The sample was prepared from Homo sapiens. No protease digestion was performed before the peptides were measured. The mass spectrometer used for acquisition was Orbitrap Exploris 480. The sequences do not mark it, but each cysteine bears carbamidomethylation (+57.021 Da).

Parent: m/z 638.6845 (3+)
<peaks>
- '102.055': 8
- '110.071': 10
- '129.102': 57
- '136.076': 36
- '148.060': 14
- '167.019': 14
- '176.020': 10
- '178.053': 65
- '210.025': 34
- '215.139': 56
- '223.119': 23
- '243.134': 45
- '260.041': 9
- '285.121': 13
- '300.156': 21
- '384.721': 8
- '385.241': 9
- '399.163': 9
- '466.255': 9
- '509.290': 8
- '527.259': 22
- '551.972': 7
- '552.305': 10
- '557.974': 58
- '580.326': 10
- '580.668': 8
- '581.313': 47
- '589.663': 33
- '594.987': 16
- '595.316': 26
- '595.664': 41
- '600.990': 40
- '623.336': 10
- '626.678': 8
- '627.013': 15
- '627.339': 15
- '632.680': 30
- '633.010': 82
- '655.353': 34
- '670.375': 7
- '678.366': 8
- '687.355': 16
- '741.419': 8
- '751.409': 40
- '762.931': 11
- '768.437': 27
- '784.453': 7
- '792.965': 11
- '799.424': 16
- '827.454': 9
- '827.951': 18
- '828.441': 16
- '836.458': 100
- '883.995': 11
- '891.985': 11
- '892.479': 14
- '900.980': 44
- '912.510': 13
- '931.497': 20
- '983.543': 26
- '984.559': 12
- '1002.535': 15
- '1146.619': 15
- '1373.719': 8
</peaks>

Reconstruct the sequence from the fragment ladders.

At charge 3+, a precursor m/z of 638.6845 gives a neutral mass of 1913.032 Da.

y series | from C-terminus | start H2O + H+ (19.018):
y1 148.060: +129.042 = E
y2 285.121: +137.061 = H
y3 399.163: +114.042 = N
y4 527.259: +128.096 = K
y5 655.353: +128.094 = K
y6 768.437: +113.084 = L/I
y7 931.497: +163.060 = Y
y8 1002.535: +71.038 = A
y(n) 1373.719: +371.184 = residues not identified by this step
Final y -> MH+: 540.32 = residues not identified by this step

b ions: N-terminus first, starting mass one proton (1.007):
b2 243.134: +242.127 = a gap that fits E + L/I, or K + N (order open)
b3 300.156: +57.022 = G
b(n) 670.375: +370.219 = residues not identified by this step
b(n) 799.424: +129.049 = E
b(n) 912.510: +113.086 = L/I
b(n) 983.543: +71.033 = A
b(n) 1146.619: +163.076 = Y

Joining the ladders at b 300.156 and y 1373.719: 241.17 = a gap that fits K + L/I (order open)
Joining the ladders at b 670.375 and y 1373.719: 129.05 = E

Sequence with mass gaps: [242.127 Da]G[241.17 Da]EELAYLKKNHE. Leu and Ile weigh the same, so both are written L.

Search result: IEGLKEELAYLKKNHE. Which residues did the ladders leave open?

- IE: calculated 242.127, observed 242.127
- LK: calculated 241.179, observed 241.17
Calculated mass 1913.026 Da; observed 1913.032 Da.

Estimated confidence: 0.99
Marked peaks:
m/z 102.055: immonium E
m/z 110.071: immonium H
m/z 136.076: immonium Y
m/z 148.060: y1
m/z 215.139: a2
m/z 243.134: b2
m/z 285.121: y2
m/z 300.156: b3
m/z 384.721: y6++
m/z 399.163: y3
m/z 466.255: y7++
m/z 527.259: y4
m/z 557.974: y14+++
m/z 600.990: y15+++
m/z 632.680: prec-H2O+++
m/z 633.010: prec-NH3+++
m/z 655.353: y5
m/z 670.375: b6
m/z 687.355: y11++
m/z 751.409: y12++
m/z 768.437: y6
m/z 799.424: b7
m/z 827.454: y14-H2O++
m/z 827.951: y14-NH3++
m/z 836.458: y14++
m/z 883.995: b15++
m/z 891.985: y15-H2O++
m/z 892.479: y15-H2O++ iso1
m/z 900.980: y15++
m/z 912.510: b8
m/z 931.497: y7
m/z 983.543: b9
m/z 1002.535: y8
m/z 1146.619: b10
m/z 1373.719: y11